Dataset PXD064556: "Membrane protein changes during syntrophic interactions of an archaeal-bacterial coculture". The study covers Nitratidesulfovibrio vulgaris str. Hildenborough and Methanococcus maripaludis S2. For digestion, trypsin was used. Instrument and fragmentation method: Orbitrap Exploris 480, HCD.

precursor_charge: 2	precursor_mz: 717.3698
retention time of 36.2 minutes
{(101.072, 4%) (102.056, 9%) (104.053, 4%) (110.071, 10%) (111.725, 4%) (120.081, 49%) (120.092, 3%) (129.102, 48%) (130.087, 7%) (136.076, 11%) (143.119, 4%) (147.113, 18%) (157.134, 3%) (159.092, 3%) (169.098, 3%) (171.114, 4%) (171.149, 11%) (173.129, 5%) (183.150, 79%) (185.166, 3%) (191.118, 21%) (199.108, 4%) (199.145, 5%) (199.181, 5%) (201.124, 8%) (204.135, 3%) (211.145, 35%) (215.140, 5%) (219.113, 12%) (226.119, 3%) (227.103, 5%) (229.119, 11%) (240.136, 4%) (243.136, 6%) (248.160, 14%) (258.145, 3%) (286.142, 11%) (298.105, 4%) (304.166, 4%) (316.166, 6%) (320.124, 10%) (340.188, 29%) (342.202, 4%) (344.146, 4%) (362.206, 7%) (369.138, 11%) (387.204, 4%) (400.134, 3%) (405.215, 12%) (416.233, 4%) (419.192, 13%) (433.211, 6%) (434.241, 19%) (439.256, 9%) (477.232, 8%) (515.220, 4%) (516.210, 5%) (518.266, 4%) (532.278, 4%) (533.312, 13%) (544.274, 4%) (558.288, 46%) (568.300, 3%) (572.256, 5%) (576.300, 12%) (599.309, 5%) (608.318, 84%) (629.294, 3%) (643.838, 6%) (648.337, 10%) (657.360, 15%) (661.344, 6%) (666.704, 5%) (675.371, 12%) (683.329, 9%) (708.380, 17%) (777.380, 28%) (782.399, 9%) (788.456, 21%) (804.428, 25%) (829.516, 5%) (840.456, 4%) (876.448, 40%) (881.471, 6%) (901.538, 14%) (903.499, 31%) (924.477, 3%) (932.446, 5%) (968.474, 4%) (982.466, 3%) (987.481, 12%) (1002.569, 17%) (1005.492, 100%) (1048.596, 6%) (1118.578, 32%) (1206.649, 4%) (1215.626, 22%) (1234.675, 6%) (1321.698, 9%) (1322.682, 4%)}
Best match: FAPIEVEDVWTK [99%]
PTMs: none
Elemental formula: C68H100N14O20
Share of listed intensity explained: 65%
Backbone bonds with an ion: 11 of 11
Precursor neutral mass: 1432.725 Da
Residues the ladder does not order: none
Peak identities: 1005.49 y(8), 608.32 y(10)^2, 183.15 internal PI-28, 120.08 Imm-F, 129.10 y(1)-18, 558.29 b(5), 876.45 y(7), 211.15 internal PI, 1118.58 y(9), 340.19 internal PIE, 777.38 y(6), 1215.63 y(10), 191.12 a(2), 434.24 y(3), 147.11 y(1), 657.36 b(6), 248.16 y(2), 533.31 y(4), 987.48 y(8)-18, 219.11 b(2), 229.12 internal EV, 648.34 y(5), 683.33 internal PIEVED, 439.26 internal PIEV, 102.06 Imm-E, 201.12 internal EV-28, 130.09 y(1)-17, 643.84 y(11)^2, 243.14 internal IE, 316.17 b(3), 215.14 internal IE-28, 599.31 y(10)-18^2, 342.20 internal IEV, 387.20 internal VWT, 344.15 internal VED, 416.23 y(3)-18, 169.10 internal AP, 568.30 internal PIEVE, 159.09 Imm-W